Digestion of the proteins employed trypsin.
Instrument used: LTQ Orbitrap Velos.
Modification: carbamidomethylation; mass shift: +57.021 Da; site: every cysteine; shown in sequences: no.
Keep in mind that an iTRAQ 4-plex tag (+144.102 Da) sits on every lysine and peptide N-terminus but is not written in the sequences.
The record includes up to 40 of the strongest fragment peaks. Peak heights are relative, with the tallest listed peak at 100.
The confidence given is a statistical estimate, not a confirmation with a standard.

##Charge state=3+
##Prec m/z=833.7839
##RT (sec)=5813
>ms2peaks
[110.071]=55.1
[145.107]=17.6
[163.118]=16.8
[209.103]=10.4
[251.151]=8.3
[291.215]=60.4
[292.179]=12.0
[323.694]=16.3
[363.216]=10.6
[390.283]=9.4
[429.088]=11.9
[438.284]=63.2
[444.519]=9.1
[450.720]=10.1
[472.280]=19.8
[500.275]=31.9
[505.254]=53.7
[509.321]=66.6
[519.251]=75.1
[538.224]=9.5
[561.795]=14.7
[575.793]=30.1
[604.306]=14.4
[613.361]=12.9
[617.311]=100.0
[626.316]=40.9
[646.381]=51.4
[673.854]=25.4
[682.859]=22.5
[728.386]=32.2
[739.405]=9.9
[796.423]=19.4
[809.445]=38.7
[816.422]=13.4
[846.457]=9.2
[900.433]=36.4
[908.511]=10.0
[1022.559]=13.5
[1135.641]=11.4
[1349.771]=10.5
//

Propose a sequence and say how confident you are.
FAHIDGDHLTLLNVYHAFK
Confidence: confident, 99%
Also possible: none

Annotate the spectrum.
291.215 → y1 +K
438.284 → y2 +F
509.321 → y3 +A
646.381 → y4 +H
323.694 → y4++
809.445 → y5 +Y
908.511 → y6 +V
1022.559 → y7 +N
1135.641 → y8 +L
1349.771 → y10 +TL
292.179 → b1 +F
363.216 → b2 +A
500.275 → b3 +H
613.361 → b4 +I
728.386 → b5 +D
900.433 → b7 +GD
450.720 → b7++
519.251 → b8++ +H
575.793 → b9++ +L
626.316 → b10++ +T
682.859 → b11++ +L
739.405 → b12++ +L
796.423 → b13++ +N
617.311 → b10-H2O++
673.854 → b11-H2O++
472.280 → a3
209.103 → int(AH)
251.151 → int(HI)
110.071 → imm. H

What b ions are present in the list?
b1, b2, b3, b4, b5, b7, b8, b9, b10, b11, b12 and b13.

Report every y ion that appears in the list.
y1, y2, y3, y4, y5, y6, y7, y8 and y10.

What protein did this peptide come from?
ATP-dependent RNA helicase DHX15 (DHX15, O43143), residues 617 to 635.